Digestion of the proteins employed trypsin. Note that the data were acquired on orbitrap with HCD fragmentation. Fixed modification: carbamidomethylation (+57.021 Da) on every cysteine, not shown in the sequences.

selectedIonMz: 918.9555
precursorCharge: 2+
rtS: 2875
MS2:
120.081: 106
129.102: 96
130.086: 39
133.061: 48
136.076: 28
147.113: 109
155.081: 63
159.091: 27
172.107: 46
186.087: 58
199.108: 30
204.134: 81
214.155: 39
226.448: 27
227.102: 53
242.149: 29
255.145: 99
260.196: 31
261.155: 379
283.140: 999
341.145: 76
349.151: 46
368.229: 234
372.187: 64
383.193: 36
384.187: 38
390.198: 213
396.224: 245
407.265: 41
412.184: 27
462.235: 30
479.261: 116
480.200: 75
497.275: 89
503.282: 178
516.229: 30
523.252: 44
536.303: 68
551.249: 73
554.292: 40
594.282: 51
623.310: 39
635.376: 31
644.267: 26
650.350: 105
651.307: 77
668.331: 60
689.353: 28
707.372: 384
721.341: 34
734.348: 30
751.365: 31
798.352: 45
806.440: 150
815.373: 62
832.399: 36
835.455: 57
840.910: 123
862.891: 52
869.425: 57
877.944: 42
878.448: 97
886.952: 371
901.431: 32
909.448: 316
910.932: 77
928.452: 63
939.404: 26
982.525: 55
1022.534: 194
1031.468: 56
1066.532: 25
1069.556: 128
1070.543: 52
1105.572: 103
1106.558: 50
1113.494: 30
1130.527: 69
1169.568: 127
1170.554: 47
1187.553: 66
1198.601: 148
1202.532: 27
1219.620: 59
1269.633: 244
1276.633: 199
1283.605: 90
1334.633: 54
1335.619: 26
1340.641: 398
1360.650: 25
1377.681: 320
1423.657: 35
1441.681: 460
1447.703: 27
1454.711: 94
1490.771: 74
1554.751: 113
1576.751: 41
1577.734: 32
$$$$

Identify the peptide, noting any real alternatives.
VGPENAAESFAEVEFIK
How sure: very strong, 99%

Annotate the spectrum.
F immonium at 120.08 | a2+ at 129.10 | y1-NH3+ at 130.09 | y1+ at 147.11 | y2+ at 260.20 | b4+ at 383.19 | y3+ at 407.27 | y4+ at 536.30 | b6-NH3+ at 551.25 | y5+ at 635.38 | y15-NH3++ at 832.40 | y7+ at 835.46 | y15++ at 840.91 | y16++ at 869.43 | y8+ at 982.53 | y9+ at 1069.56 | y10+ at 1198.60 | b12+ at 1202.53 | y11+ at 1269.63 | y13+ at 1454.71

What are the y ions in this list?
y1, y2, y3, y4, y5, y7, y8, y9, y10, y11, y13, y15 and y16.

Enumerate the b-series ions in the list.
b4 and b12.

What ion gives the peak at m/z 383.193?
m/z 383.193 = b4+; the first 4 residues (VGPE), charge 1+.

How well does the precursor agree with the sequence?
Calculated m/z: 918.9543; error: +1.3 ppm.